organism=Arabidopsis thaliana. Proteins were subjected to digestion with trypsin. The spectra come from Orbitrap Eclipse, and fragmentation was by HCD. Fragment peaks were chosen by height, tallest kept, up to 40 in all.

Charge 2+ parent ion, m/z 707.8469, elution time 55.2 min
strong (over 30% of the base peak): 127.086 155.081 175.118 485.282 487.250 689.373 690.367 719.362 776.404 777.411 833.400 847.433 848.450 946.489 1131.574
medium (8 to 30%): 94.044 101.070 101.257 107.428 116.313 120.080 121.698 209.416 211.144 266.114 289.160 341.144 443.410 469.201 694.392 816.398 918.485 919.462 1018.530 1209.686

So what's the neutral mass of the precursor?
1413.679 Da; that is (m/z − 1.00728) times 2.

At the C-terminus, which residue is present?
Arginine [R].

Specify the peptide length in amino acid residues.
12 residues long.

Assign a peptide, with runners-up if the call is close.
GPENAINPNWFR (prob. 99%)

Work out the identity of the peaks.
y1+ = 175.12, y5+ = 719.36, y6+ = 833.40, y7+ = 946.49, y9+ = 1131.57, b2+ = 155.08, b5+ = 469.20, b3-H2O+ = 266.11, a2+ = 127.09, internal-PEN = 341.14, immonium F = 120.08

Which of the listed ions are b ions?
b2 and b5.